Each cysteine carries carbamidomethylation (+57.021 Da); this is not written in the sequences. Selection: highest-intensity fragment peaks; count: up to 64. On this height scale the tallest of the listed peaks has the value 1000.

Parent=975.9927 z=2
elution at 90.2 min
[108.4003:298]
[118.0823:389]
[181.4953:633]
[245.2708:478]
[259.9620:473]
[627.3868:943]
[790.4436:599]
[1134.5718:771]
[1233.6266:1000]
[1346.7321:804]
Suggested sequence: AFEQELVDQTYPEILR (90%)
Modifications: none | Monoisotopic mass: 1949.9735 Da | Precursor mass error: -1.3 ppm | Intensity explained: 64% | Protein: RNA helicase (TGME49_233520, A0A125YS58) | Residues: 472-487 | Species: Toxoplasma gondii | Precursor neutral mass: 1949.971 Da
Ions assigned: 627.3868 y5; 790.4436 y6; 1134.5718 y9; 1233.6266 y10; 1346.7321 y11

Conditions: The sample was sourced from Toxoplasma gondii ME49. Experimental condition: strain: ME49; extract: in-gel tryptic digest. Proteolytic enzyme: trypsin. Acquisition instrument: Orbitrap Eclipse.